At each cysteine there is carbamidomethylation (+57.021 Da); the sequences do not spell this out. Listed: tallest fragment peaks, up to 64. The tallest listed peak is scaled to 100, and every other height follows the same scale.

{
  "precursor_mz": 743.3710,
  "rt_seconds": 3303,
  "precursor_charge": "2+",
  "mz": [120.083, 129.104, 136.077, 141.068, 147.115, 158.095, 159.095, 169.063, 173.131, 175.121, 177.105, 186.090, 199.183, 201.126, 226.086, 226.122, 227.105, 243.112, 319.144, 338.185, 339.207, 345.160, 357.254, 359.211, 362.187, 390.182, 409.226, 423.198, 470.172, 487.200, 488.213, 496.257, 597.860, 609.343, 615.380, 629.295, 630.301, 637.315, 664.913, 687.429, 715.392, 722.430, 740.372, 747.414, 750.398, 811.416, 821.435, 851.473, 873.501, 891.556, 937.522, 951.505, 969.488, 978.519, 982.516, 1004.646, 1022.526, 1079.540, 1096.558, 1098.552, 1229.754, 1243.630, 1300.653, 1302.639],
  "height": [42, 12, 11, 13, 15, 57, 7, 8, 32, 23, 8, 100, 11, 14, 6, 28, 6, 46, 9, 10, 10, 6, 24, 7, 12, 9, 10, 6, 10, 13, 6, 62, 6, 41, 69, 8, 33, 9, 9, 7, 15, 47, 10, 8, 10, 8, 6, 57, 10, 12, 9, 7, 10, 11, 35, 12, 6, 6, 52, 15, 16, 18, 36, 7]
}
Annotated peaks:
175.12 → y1 +R
338.19 → y2 +Y
409.23 → y3 +A
496.26 → y4 +S
609.34 → y5 +I
722.43 → y6 +L
851.47 → y7 +E
982.52 → y8 +M
1096.56 → y9 +N
1243.63 → y10 +F
1300.65 → y11 +G
186.09 → b2 +NA
243.11 → b3 +G
390.18 → b4 +F
1079.54 → y9-17
169.06 → b2-17
226.09 → b3-17
487.20 → b5-17
158.10 → a2
362.19 → a4
173.13 → internal IS-28
201.13 → internal IS
319.14 → internal GFN
120.08 → imm F
136.08 → imm Y
Likeliest peptide: NAGFNMELISAYR
Certainty: 99%
Competing matches: none
Molecular formula: C65H100N18O20S; Calculated mass: 1484.7082 Da; Mass error: +12.9 ppm; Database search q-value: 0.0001; From protein: M15 family metallopeptidase (RAK27_00980, A0AAW9JXZ7); Protein positions: 110-122; Species: Carnobacterium maltaromaticum; Observed mass: 1484.727 Da; Stretches of unproven order: N1-A2

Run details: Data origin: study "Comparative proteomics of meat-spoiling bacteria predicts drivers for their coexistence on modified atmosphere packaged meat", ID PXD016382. Sample details: material: bacterial cells; medium: meat simulation medium; time: exponential growth phase. The digesting enzyme was trypsin. Spectra from Q Exactive HF-X, fragmentation method HCD.